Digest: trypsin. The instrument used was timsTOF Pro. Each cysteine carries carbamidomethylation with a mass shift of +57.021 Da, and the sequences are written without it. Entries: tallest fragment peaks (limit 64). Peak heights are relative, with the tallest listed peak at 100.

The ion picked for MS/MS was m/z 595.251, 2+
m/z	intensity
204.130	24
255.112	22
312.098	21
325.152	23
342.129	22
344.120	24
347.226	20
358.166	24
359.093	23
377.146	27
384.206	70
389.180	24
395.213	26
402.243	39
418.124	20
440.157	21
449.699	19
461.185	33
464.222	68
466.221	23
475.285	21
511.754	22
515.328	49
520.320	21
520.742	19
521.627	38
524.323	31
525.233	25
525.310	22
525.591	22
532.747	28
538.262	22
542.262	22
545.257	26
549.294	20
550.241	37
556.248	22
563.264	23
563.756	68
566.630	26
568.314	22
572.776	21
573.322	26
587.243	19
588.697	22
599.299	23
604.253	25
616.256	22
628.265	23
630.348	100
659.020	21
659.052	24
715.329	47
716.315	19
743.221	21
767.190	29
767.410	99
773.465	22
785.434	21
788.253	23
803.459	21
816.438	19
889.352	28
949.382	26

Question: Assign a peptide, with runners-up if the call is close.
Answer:
- M[+15.9949]DCHDLLNR	99%

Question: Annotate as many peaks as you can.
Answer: 384.206 = y6²⁺; 402.243 = y3; 464.222 = y7²⁺; 515.328 = y4; 630.348 = y5; 767.410 = y6; 788.253 = b6

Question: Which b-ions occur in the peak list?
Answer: b6.

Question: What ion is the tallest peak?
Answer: You are looking at y5 at m/z 630.348, which corresponds to the last 5 residues (DLLNR), charge 1+.

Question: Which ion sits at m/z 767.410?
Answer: The identity of the m/z 767.410 peak is y6: the last 6 residues (HDLLNR), charge 1+.

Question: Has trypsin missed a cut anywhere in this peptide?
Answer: Missed cleavages: none.